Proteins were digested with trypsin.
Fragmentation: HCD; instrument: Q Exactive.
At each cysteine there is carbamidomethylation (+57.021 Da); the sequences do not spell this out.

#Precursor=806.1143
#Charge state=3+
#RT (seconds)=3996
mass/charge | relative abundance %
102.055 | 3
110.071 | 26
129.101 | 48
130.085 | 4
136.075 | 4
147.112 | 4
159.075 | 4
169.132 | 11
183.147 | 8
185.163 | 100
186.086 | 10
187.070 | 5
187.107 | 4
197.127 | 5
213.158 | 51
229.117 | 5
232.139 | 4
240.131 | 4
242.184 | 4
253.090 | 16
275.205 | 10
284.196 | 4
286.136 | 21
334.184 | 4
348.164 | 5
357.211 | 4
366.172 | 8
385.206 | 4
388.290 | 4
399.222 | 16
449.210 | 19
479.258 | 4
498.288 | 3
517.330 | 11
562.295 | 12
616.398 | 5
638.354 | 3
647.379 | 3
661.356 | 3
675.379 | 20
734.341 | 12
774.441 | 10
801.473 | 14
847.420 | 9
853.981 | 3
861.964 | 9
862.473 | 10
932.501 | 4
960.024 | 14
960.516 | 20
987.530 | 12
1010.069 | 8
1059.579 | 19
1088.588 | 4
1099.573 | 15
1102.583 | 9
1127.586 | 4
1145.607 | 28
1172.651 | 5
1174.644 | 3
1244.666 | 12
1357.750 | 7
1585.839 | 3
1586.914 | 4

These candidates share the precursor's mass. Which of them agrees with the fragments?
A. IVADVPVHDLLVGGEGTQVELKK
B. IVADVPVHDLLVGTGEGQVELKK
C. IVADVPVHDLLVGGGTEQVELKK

B - IVADVPVHDLLVGTGEGQVELKK.

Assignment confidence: firm
Identified fragments: imm E = 102.055, imm H = 110.071, y1-H2O = 129.101, y1-NH3 = 130.085, y1 = 147.112, int GT = 159.075, int VP-CO = 169.132, a2 = 185.163, int GQ = 186.086, int AD = 187.070, int VP = 197.127, b2 = 213.158, int DL = 229.117, int LK = 242.184, int HD = 253.090, y2 = 275.205, b3 = 284.196, int VAD = 286.136, int PVH = 334.184, int HDL = 366.172, int VADV = 385.206, y3 = 388.290, b4 = 399.222, int PVHD = 449.210, int HDLL = 479.258, b5 = 498.288, y4 = 517.330, int PVHDL = 562.295, y5 = 616.398, int PVHDLL = 675.379, y7 = 801.473, y16^2+ = 861.964, y16^2+ 13C = 862.473, y18^2+ = 960.024, y9 = 987.530, b10 = 1059.579, y10 = 1088.588, y21^2+ = 1102.583, y11-H2O = 1127.586, y11 = 1145.607, b11 = 1172.651, y12 = 1244.666, y13 = 1357.750, y15 = 1585.839